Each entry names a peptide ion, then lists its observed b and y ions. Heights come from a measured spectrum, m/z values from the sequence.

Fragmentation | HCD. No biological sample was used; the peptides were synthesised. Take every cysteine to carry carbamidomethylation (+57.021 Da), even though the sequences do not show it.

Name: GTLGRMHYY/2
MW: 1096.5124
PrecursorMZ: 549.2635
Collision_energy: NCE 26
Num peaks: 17
159.076 5 b2+
182.081 9 y1+
345.145 50 y2+
377.195 49 b7++
413.687 2 y6++
458.727 92 b8++
470.229 19 y7++
482.203 5 y3+
485.283 5 b5+
520.753 6 y8++
613.244 2 y4+
616.324 9 b6+
753.382 100 b7+
769.345 2 y5+
826.366 23 y6+
916.446 5 b8+
939.451 16 y7+

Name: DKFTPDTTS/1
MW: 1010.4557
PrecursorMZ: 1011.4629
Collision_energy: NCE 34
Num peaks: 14
207.098 5 y2+
244.129 12 b2+
308.145 9 y3+
391.198 16 b3+
423.172 3 y4+
492.245 40 b4+
520.225 100 y5+
589.298 2 b5+
621.273 26 y6+
704.325 8 b6+
768.341 2 y7+
805.373 5 b7+
896.436 4 y8+
906.420 5 b8+

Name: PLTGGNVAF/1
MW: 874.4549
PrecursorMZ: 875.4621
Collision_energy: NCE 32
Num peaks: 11
166.086 2 y1+
211.144 38 b2+
237.123 1 y2+
312.192 45 b3+
336.192 2 y3+
369.213 14 b4+
426.235 22 b5+
507.256 2 y5+
540.278 100 b6+
639.346 90 b7+
710.383 30 b8+

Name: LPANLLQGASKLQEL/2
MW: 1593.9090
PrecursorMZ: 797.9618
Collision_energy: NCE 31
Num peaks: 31
132.102 14 y1+
211.144 29 b2+
261.145 6 y2+
282.181 19 b3+
389.203 17 y3+
396.224 100 b4+
502.287 5 y4+
509.308 77 b5+
547.322 6 b11++
603.864 11 b12++
622.392 23 b6+
630.382 18 y5+
667.893 17 b13++
717.414 25 y6+
732.414 22 b14++
741.420 38 y14++
750.451 24 b7+
788.451 11 y7+
807.472 6 b8+
845.473 58 y8+
878.509 19 b9+
965.541 10 b10+
973.531 26 y9+
1086.615 39 y10+
1093.636 14 b11+
1199.699 10 y11+
1206.720 18 b12+
1313.742 10 y12+
1334.779 6 b13+
1384.779 13 y13+
1481.832 3 y14+

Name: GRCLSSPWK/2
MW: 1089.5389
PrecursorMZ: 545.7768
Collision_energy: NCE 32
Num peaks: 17
147.113 59 y1+
214.130 5 b2+
331.158 5 b6++
333.192 15 y2+
374.160 2 b3+
379.684 20 b7++
430.245 28 y3+
472.724 4 b8++
487.245 7 b4+
517.277 8 y4+
574.277 14 b5+
604.309 7 y5+
661.309 100 b6+
717.393 3 y6+
758.361 3 b7+
877.424 7 y7+
944.441 43 b8+

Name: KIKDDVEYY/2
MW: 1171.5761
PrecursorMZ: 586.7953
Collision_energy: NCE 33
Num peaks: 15
182.081 100 y1+
242.186 9 b2+
300.671 5 b5++
345.145 80 y2+
350.205 5 b6++
370.281 8 b3+
414.727 12 b7++
485.308 5 b4+
496.258 12 b8++
600.335 15 b5+
699.404 22 b6+
828.446 76 b7+
931.404 4 y7+
991.509 21 b8+
1044.488 2 y8+

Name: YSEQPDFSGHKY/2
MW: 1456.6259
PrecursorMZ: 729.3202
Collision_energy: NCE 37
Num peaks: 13
182.081 3 y1+
251.103 38 b2+
310.176 33 y2+
380.145 14 b3+
447.235 25 y3+
475.722 10 y8++
508.204 5 b4+
591.289 21 y5+
738.357 34 y6+
853.384 18 y7+
950.437 100 y8+
1207.538 4 y10+
1294.570 4 y11+

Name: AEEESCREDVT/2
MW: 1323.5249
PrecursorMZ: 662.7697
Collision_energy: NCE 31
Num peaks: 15
201.087 80 b2+
330.130 24 b3+
390.171 5 y6++
433.687 11 y7++
459.172 7 b4+
498.209 1 y8++
546.204 3 b5+
562.730 3 y9++
619.305 34 y5+
627.251 1 y10++
779.335 43 y6+
866.367 100 y7+
995.410 55 y8+
1124.452 59 y9+
1253.495 1 y10+

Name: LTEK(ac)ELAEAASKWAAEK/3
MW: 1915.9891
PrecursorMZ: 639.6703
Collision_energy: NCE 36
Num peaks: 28
147.113 49 y1+
215.139 68 b2+
276.155 25 y2+
347.193 41 y3+
410.222 9 y7++
418.230 52 y4+
445.740 14 y8++
481.259 38 y9++
514.287 12 b4+
545.780 29 y10++
581.299 57 y11++
604.309 90 y5+
637.841 45 y12++
643.330 30 b5+
702.362 52 y13++
732.404 41 y6+
756.414 10 b6+
787.415 48 y14++
819.436 83 y7+
827.451 5 b7+
851.936 18 y15++
890.473 79 y8+
902.460 15 y16++
961.510 96 y9+
1090.553 86 y10+
1161.590 100 y11+
1274.674 49 y12+
1403.717 28 y13+